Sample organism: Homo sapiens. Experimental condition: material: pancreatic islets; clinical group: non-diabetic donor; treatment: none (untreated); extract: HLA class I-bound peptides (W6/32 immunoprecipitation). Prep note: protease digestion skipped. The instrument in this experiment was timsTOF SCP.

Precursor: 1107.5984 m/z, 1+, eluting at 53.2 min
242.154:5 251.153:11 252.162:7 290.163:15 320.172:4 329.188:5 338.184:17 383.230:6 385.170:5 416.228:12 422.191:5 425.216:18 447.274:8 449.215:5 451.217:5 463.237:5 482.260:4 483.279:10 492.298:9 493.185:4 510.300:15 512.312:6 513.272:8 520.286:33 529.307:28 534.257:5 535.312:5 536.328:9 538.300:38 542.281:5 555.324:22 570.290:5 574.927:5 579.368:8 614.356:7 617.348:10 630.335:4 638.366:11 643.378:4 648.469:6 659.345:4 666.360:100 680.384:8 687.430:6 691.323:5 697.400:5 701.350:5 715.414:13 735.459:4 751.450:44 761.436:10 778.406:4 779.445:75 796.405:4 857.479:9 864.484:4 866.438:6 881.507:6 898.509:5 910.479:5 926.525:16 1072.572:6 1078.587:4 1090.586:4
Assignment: HLSSLQLFY (confidence 99%)
Chemical formula: C53H78N12O14 | Precursor error: +13.6 ppm | Stretches of unproven order: H1-L2, F8-Y9
Fragment matches: b6 (666.360), b7 (779.445), a7 (751.450), b5 (538.300), b5-H2O (520.286), b4 (425.216), b3 (338.184), a5 (510.300), a6 (638.366), b2 (251.153), b7-H2O (761.436), y4 (570.290), internal SLQ (329.188), internal LQ (242.154)